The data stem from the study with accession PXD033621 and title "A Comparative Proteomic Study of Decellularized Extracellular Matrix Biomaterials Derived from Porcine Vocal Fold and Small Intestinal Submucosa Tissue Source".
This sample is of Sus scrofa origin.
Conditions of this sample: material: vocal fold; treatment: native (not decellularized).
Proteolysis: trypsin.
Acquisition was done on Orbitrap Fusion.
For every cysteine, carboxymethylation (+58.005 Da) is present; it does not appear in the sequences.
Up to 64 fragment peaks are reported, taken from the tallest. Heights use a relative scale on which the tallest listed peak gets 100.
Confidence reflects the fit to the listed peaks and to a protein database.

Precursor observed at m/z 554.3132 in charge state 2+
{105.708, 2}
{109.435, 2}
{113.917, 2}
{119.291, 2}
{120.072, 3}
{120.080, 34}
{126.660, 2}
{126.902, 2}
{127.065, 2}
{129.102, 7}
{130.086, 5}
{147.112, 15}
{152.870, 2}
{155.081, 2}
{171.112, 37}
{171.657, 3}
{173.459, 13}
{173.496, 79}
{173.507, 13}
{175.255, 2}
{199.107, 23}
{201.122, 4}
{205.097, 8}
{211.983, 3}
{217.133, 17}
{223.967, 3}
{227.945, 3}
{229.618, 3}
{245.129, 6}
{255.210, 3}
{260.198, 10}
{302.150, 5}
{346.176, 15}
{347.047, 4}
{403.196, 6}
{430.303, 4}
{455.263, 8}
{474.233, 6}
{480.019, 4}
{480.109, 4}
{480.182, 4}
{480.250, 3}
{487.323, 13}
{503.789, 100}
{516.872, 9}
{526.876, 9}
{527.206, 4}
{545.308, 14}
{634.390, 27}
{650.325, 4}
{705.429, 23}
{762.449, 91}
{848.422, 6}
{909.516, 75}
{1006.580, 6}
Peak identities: F immonium (120.080), y1-H2O (129.102), y1-NH3 (130.086), y1 (147.112), a2 (171.112), b2 (199.107), int. FG (205.097), int. PF-CO (217.133), int. PF (245.129), y2 (260.198), int. PFG (302.150), b3 (346.176), b4 (403.196), y4 (430.303), y9^2+ (455.263), b5 (474.233), y5 (487.323), y10^2+ (503.789), precursor-H2O^2+ (545.308), y6 (634.390), y7 (705.429), y8 (762.449), b9 (848.422), y9 (909.516)
Interpretation: TPFGAFGGLLK
Posterior probability: 99%
Other possibilities: none close
Mods: none
Formula: C54H82N12O13
Error: -0.5 ppm
Bond coverage: 9 of 10
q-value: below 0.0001
Taxon: Sus scrofa
Order not shown by the fragments: G8-L9